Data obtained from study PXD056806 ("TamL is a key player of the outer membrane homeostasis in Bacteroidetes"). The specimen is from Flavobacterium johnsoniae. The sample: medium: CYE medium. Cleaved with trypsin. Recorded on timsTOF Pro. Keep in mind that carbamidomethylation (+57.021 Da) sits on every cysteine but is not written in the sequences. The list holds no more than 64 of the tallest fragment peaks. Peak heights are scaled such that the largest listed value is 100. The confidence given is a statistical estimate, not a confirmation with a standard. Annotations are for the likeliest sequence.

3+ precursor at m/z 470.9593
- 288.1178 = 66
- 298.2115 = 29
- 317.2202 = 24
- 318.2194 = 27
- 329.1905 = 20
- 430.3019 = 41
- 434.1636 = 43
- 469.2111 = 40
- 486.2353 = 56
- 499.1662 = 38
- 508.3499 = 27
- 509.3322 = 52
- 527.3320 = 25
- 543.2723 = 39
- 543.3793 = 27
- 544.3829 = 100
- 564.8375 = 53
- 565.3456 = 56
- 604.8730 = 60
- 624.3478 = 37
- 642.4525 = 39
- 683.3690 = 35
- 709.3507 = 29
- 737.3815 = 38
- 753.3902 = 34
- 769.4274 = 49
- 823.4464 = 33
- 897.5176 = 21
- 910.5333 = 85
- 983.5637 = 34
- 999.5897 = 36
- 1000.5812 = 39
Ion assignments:
- 298.2115: int. LIA
- 317.2202: y3+
- 430.3019: y4+
- 486.2353: int. KNNE
- 543.3793: y5+
- 604.8730: y11-H2O++
- 642.4525: y6+
- 769.4274: b7+
- 999.5897: y9+
Peptide call: ALVKNNEVLIAVK (confidence 0.90)
Modified residues: none
Error: -3.2 ppm
Matched intensity: 27%
Bond coverage: 5 of 12
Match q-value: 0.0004
Observed mass: 1409.856 Da
Order not fixed by the main ion series: A1-K4, N5-E7, A11-K13